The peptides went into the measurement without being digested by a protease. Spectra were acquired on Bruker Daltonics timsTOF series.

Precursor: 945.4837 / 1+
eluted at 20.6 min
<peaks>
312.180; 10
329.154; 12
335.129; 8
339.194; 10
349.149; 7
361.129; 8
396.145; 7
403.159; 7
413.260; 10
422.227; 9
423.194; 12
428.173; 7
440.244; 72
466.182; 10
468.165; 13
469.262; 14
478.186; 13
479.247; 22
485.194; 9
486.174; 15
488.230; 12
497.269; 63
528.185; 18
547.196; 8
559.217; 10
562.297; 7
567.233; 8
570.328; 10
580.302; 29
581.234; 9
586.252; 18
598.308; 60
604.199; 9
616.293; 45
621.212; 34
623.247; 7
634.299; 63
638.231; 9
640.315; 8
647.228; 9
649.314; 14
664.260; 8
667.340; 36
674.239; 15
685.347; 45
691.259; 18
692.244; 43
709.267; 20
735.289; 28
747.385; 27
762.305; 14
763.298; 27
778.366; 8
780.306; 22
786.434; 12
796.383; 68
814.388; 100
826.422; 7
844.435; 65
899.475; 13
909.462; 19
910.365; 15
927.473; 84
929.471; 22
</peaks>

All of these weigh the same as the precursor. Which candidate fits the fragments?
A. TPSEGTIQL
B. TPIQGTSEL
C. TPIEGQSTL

B
How many b and y ions match? 3 for A, 8 for B and 5 for C.

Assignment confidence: almost certain, 99%
Fragment ions:
- b4, 440.244
- y5-H2O, 488.230
- b5, 497.269
- a6, 570.328
- b6-H2O, 580.302
- b6, 598.308
- y6-H2O, 616.293
- y6, 634.299
- b7-H2O, 667.340
- b7, 685.347
- y7, 747.385
- b8-H2O, 796.383
- b8, 814.388
- y8-H2O, 826.422
- y8, 844.435
- precursor-H2O, 927.473